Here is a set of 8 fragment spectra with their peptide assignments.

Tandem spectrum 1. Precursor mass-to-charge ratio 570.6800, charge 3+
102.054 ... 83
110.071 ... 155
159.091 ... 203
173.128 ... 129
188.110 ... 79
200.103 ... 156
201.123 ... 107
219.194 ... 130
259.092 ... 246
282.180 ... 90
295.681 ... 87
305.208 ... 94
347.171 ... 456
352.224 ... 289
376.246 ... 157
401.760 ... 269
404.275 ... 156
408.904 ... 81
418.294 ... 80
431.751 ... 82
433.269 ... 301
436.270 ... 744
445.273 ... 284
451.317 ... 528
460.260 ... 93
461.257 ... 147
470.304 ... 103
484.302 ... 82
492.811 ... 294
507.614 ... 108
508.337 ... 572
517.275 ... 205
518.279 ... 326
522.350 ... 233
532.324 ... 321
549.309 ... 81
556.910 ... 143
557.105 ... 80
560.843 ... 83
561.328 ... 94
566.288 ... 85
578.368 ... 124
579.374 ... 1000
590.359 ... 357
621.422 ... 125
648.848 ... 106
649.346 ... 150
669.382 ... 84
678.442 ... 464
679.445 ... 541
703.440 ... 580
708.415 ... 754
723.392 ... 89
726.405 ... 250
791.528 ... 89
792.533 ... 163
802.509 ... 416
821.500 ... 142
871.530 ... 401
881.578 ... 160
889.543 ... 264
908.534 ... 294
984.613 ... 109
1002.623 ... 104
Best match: (+304.21)-VWIVSIEGAK(+304.21)
Reliability: 99%
Chemical formula: C66[13C]14H132N18[15N]2O20; Protein's organism: Phaeodactylum tricornutum
Peak annotations: {"102.054": "E immonium", "159.091": "W immonium", "404.275": "b1", "451.317": "y1", "522.350": "y2", "560.843": "y8^2", "579.374": "y3", "590.359": "b2", "703.440": "b3", "708.415": "y4", "802.509": "b4", "821.500": "y5", "871.530": "b5-H2O", "889.543": "b5", "908.534": "y6", "984.613": "b6-H2O", "1002.623": "b6"}

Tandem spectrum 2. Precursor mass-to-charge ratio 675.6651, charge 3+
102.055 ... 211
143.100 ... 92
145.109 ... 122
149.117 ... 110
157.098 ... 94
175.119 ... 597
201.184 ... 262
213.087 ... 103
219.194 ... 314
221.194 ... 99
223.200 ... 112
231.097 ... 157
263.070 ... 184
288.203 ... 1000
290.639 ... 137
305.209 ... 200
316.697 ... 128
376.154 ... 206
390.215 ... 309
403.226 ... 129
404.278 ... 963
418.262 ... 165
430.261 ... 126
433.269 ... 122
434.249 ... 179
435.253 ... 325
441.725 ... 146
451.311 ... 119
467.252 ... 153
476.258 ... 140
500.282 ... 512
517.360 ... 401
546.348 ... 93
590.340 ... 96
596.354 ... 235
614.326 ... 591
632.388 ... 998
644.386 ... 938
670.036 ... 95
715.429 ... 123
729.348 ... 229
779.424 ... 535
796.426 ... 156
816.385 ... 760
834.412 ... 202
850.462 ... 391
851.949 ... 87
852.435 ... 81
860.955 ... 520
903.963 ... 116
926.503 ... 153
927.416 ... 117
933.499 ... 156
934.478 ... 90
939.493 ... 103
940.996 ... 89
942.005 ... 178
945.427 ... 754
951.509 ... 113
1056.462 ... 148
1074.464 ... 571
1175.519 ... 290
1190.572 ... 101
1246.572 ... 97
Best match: (+304.21)-VLDM(+15.99)ATEESDNPDLR
Reliability: 99%
Chemical formula: C76[13C]7H137N22[15N]O33S; Protein's organism: Phaeodactylum tricornutum
Peak annotations: {"102.055": "E immonium", "175.119": "y1", "213.087": "PD internal", "231.097": "TE internal", "263.070": "DM(+15.99) internal", "288.203": "y2", "305.209": "intact tag", "376.154": "LDM(+15.99) internal", "403.226": "y3", "404.278": "b1", "500.282": "y4", "517.360": "b2", "614.326": "y5", "632.388": "b3", "715.429": "b4-CH4SO", "729.348": "y6", "779.424": "b4", "816.385": "y7", "850.462": "b5", "927.416": "y8-H2O", "933.499": "b6-H2O", "945.427": "y8", "951.509": "b6", "1056.462": "y9-H2O", "1074.464": "y9", "1175.519": "y10", "1246.572": "y11"}

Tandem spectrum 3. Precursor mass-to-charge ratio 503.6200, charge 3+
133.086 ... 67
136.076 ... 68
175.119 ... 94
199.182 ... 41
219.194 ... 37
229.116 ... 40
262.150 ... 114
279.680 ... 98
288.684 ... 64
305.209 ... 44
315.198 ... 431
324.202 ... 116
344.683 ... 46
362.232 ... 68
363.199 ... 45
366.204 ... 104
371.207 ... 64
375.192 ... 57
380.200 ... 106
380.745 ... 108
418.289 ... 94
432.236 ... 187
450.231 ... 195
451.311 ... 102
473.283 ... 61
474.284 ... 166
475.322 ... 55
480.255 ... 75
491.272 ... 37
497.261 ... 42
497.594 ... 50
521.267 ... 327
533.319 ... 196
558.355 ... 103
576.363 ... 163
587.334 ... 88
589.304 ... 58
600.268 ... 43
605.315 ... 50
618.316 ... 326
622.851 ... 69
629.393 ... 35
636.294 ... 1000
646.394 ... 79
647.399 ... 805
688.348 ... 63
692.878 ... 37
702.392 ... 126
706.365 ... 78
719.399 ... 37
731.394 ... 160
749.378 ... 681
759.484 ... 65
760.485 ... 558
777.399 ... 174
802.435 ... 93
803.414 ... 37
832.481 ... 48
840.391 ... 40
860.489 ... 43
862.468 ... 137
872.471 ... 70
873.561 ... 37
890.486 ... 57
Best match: (+304.21)-GITAIIDASTSR
Reliability: 99%
Chemical formula: C57[13C]7H113N18[15N]O22; Protein's organism: Phaeodactylum tricornutum
Peak annotations: {"175.119": "y1", "229.116": "ID internal", "262.150": "y2", "362.232": "b1", "363.199": "y3", "375.192": "y7^2", "450.231": "y4", "475.322": "b2", "521.267": "y5", "558.355": "b3-H2O", "576.363": "b3", "629.393": "b4-H2O", "636.294": "y6", "647.399": "b4", "749.378": "y7", "760.485": "b5", "862.468": "y8", "873.561": "b6"}

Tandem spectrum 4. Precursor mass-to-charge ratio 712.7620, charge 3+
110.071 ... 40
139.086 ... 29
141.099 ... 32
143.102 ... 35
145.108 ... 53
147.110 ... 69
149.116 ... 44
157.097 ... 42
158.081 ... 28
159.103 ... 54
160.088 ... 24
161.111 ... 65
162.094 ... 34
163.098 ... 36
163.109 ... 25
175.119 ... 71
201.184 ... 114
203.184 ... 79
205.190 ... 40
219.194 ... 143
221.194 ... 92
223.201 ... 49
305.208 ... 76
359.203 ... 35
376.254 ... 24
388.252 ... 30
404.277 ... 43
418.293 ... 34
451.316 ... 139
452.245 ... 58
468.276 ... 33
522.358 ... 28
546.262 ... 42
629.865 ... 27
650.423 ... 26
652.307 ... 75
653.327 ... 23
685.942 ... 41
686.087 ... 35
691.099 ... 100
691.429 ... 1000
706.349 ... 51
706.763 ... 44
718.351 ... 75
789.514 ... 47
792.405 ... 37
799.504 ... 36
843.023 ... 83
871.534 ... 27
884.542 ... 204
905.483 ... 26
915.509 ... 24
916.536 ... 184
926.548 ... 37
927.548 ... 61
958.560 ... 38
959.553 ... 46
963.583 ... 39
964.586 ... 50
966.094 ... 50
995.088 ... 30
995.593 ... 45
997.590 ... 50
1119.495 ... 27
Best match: (+304.21)-M(+15.99)SNLAAAVIRPQIK(+304.21)
Reliability: 90%
Chemical formula: C80[13C]14H166N26[15N]2O25S; Protein's organism: Phaeodactylum tricornutum
Peak annotations: {"451.316": "y1", "452.245": "b1", "650.423": "y9^2", "653.327": "b3", "685.942": "y10^2", "691.429": "p-CH4SO^3", "706.763": "p-H2O^3", "789.514": "y4", "799.504": "y12^2", "843.023": "y13^2"}

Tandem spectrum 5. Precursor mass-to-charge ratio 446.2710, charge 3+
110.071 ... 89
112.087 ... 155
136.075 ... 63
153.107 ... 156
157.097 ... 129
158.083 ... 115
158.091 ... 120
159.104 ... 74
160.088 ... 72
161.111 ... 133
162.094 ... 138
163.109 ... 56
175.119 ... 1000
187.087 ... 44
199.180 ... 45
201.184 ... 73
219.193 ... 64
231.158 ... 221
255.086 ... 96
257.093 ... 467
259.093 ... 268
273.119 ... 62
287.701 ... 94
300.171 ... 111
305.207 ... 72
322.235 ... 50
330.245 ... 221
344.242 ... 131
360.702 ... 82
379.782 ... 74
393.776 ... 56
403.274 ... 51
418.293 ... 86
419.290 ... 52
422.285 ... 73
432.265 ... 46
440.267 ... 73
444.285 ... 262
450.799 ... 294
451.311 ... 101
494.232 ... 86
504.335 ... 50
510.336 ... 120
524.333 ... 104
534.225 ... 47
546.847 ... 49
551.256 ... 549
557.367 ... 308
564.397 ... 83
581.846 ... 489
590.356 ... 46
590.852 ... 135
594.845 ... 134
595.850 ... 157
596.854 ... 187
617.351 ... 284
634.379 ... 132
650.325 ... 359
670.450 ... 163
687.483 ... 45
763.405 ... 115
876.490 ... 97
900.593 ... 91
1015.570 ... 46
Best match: (+304.21)-RLIVGGFDR
Reliability: 99%
Chemical formula: C53[13C]7H101N18[15N]O15; Protein's organism: Phaeodactylum tricornutum
Peak annotations: {"112.087": "R-NH3 immonium", "157.097": "VG internal", "158.091": "y1-NH3", "175.119": "y1", "231.158": "b1^2", "273.119": "y2-NH3", "287.701": "b2^2", "344.242": "b3^2", "393.776": "b4^2", "422.285": "b5^2", "440.267": "p-H2O^3", "450.799": "b6^2", "494.232": "y4", "524.333": "b7^2", "534.225": "y5-NH3", "551.256": "y5", "557.367": "b2-NH3", "581.846": "b8^2", "650.325": "y6", "670.450": "b3-NH3", "687.483": "b3", "763.405": "y7", "876.490": "y8", "900.593": "b6"}

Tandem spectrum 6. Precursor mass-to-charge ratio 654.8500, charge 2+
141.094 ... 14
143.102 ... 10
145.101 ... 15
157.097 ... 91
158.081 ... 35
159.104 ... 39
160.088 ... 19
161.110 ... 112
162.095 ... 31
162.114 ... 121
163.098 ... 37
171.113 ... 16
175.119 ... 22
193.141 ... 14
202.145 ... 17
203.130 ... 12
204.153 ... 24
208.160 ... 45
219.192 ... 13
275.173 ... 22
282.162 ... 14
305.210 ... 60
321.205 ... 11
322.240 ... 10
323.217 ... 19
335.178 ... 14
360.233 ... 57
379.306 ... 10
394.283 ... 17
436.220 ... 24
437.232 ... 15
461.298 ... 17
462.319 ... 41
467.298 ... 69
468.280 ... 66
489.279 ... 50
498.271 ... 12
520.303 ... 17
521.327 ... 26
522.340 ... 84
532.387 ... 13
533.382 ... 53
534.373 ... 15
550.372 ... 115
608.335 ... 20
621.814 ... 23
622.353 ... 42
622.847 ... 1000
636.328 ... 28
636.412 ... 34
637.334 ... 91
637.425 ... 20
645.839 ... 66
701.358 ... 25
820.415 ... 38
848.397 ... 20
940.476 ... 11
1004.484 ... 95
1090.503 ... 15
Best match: (+304.21)-GVM(+15.99)PDNTVR
Reliability: 90%
Chemical formula: C47[13C]7H93N16[15N]O18S; Protein's organism: Phaeodactylum tricornutum
Peak annotations: {"175.119": "y1", "305.210": "intact tag", "461.298": "b2", "489.279": "y4", "608.335": "b3", "622.847": "p-CH4SO^2", "645.839": "p-H2O^2", "701.358": "y6", "820.415": "b5", "848.397": "y7"}

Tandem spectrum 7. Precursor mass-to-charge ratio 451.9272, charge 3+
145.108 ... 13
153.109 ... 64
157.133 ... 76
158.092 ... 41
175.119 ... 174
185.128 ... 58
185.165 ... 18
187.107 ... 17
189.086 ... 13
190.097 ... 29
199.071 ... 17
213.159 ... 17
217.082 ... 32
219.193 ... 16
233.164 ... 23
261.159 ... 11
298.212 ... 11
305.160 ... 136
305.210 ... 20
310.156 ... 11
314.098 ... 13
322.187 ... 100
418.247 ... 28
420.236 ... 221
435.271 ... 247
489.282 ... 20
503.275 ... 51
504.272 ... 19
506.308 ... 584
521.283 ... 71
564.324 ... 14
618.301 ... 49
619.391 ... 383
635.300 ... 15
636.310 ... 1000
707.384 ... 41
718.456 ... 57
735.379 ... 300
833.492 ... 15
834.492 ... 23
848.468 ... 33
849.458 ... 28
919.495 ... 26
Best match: (+304.21)-DTDVLALFR
Reliability: 99%
Chemical formula: C54[13C]7H100N15[15N]O18; Protein's organism: Phaeodactylum tricornutum
Peak annotations: {"157.133": "LA-CO internal", "158.092": "y1-NH3", "175.119": "y1", "185.128": "LA internal", "185.165": "VL-CO internal", "189.086": "TD-CO internal", "199.071": "TD-H2O internal", "213.159": "VL internal", "217.082": "TD internal", "233.164": "LF-CO internal", "261.159": "LF internal", "298.212": "LAL internal", "305.160": "y2-NH3", "305.210": "intact tag", "322.187": "y2", "418.247": "y3-NH3", "420.236": "b1", "435.271": "y3", "489.282": "y4-NH3", "503.275": "b2-H2O", "506.308": "y4", "521.283": "b2", "618.301": "b3-H2O", "619.391": "y5", "636.310": "b3", "707.384": "a4", "718.456": "y6", "735.379": "b4", "833.492": "y7", "848.468": "b5", "919.495": "b6"}

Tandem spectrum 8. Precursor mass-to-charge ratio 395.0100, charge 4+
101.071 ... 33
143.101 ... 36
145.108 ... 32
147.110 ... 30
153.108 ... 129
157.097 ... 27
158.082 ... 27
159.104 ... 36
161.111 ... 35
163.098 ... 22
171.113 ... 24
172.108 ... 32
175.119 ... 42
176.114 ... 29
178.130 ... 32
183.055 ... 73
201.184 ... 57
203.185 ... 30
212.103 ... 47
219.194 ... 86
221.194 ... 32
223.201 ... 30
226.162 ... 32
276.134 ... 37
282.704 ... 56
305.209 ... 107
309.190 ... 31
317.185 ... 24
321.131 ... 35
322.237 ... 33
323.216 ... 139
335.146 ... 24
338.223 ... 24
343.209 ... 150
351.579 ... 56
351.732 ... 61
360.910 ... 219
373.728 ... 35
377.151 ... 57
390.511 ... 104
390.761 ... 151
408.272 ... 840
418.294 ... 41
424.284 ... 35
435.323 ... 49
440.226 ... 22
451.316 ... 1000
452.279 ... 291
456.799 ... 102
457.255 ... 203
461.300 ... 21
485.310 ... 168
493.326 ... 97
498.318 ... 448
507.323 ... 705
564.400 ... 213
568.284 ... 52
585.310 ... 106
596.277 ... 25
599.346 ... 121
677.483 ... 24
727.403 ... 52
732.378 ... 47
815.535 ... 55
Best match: (+304.21)-IRGALPTIK(+304.21)
Reliability: 85%
Chemical formula: C58[13C]14H129N19[15N]2O17; Protein's organism: Phaeodactylum tricornutum
Peak annotations: {"226.162": "y1^2", "282.704": "y2^2", "305.209": "intact tag", "351.732": "b4^2", "390.511": "p-H2O^4", "390.761": "p-NH3^4", "408.272": "b5^2", "418.294": "b1", "451.316": "y1", "456.799": "b6^2", "498.318": "b7-H2O^2", "507.323": "b7^2", "564.400": "y2", "815.535": "b5"}

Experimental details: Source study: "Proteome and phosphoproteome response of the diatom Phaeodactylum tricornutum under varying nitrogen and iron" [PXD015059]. The sample comes from Phaeodactylum tricornutum. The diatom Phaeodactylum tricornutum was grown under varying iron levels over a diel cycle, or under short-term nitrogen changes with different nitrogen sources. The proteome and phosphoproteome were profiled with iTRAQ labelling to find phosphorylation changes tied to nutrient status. Proteolysis was carried out with trypsin. Acquisition instrument: LTQ Orbitrap Velos.